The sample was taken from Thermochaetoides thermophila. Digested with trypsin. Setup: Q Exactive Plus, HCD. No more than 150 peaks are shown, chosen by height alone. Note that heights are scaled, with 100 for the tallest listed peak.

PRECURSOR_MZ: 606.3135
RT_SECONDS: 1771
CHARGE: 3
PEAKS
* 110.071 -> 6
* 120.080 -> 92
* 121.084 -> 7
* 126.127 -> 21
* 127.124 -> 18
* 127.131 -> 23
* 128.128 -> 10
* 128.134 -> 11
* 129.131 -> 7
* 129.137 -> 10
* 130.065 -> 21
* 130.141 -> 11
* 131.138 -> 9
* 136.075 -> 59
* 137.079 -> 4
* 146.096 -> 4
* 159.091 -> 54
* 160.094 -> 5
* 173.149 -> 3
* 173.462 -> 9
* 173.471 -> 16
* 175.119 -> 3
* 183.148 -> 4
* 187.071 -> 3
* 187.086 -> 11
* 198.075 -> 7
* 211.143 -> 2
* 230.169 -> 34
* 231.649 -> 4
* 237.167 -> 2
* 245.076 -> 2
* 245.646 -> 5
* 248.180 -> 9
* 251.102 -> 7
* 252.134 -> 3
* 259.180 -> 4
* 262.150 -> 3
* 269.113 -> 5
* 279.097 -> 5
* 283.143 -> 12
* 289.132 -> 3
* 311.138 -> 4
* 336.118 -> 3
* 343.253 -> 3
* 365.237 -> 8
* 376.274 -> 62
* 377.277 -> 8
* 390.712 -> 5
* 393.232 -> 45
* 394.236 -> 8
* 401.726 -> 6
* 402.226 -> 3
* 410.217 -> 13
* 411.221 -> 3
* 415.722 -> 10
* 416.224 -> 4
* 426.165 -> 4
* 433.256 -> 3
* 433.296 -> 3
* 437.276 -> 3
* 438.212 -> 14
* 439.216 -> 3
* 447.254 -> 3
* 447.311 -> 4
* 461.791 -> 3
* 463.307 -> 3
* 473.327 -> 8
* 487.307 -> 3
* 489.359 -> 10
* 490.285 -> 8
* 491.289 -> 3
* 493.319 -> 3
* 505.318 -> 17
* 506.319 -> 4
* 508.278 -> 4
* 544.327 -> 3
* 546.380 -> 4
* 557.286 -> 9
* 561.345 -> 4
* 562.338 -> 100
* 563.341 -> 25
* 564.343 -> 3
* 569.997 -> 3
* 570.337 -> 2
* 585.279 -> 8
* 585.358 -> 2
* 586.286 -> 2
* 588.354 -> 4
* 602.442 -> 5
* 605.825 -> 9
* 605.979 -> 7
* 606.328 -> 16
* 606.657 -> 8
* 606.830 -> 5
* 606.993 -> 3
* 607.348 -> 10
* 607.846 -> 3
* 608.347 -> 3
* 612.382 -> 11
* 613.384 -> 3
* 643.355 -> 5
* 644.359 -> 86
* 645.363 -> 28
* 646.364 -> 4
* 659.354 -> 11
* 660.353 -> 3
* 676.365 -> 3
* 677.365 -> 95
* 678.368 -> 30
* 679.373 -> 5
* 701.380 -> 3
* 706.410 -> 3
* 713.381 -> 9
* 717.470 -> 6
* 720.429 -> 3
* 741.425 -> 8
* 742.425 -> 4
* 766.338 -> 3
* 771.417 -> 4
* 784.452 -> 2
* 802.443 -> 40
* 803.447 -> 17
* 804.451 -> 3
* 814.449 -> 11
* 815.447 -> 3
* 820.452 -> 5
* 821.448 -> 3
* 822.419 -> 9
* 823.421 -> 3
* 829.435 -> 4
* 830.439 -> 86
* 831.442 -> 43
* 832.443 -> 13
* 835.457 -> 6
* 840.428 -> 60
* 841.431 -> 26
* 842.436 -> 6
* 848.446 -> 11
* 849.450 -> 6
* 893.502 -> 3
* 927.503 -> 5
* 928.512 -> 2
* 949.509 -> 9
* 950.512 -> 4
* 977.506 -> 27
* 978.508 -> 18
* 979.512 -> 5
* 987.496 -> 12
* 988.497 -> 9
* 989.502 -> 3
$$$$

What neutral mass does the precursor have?
1815.919 Da, the result of (m/z minus 1.00728) times 3.

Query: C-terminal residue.
That is lysine (K).

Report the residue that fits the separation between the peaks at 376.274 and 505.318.
The match is glutamate (E): gap 129.044, residue mass 129.043.

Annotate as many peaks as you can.
376.274 -> y1 +K[+229.1629], 505.318 -> y2 +E, 562.338 -> y3 +G, 677.365 -> y4 +D, 840.428 -> y5 +Y, 987.496 -> y6 +F, 393.232 -> b1 +[+229.1629]-Y, 490.285 -> b2 +P, 644.359 -> b4 +PG, 830.439 -> b5 +W, 977.506 -> b6 +F, 487.307 -> y2-H2O, 544.327 -> y3-H2O, 659.354 -> y4-H2O, 822.419 -> y5-H2O, 365.237 -> a1, 802.443 -> a5, 949.509 -> a6, 187.071 -> internal GE, 251.102 -> internal YD-CO, 252.134 -> internal PPG, 279.097 -> internal YD, 283.143 -> internal FY-CO, 311.138 -> internal FY, 336.118 -> internal YDG, 426.165 -> internal FYD, 438.212 -> internal PPGW, 585.279 -> internal PPGWF, 120.080 -> imm. F, 136.075 -> imm. Y, 159.091 -> imm. W, 230.169 -> whole tag, 126.127 -> tag reporter, 127.124 -> tag reporter, 127.131 -> tag reporter, 128.128 -> tag reporter, 128.134 -> tag reporter, 129.131 -> tag reporter, 129.137 -> tag reporter, 130.141 -> tag reporter, 131.138 -> tag reporter, 121.084 -> imm. F iso1, 137.079 -> imm. Y iso1, 160.094 -> imm. W iso1, 377.277 -> y1 iso1, 394.236 -> b1 iso1, 439.216 -> internal PPGW iso1, 491.289 -> b2 iso1, 506.319 -> y2 iso1, 563.341 -> y3 iso1, 564.343 -> y3 iso2, 586.286 -> internal PPGWF iso1, 645.363 -> b4 iso1, 646.364 -> b4 iso2, 660.353 -> y4-H2O iso1, 678.368 -> y4 iso1, 679.373 -> y4 iso2, 803.447 -> a5 iso1, 804.451 -> a5 iso2, 823.421 -> y5-H2O iso1, 831.442 -> b5 iso1, 832.443 -> b5 iso2, 841.431 -> y5 iso1, 842.436 -> y5 iso2, 950.512 -> a6 iso1, 978.508 -> b6 iso1, 979.512 -> b6 iso2, 988.497 -> y6 iso1, 989.502 -> y6 iso2

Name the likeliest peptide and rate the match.
1) [+229.1629]-YPPGWFYDGEK[+229.1629] [almost certain, 99%]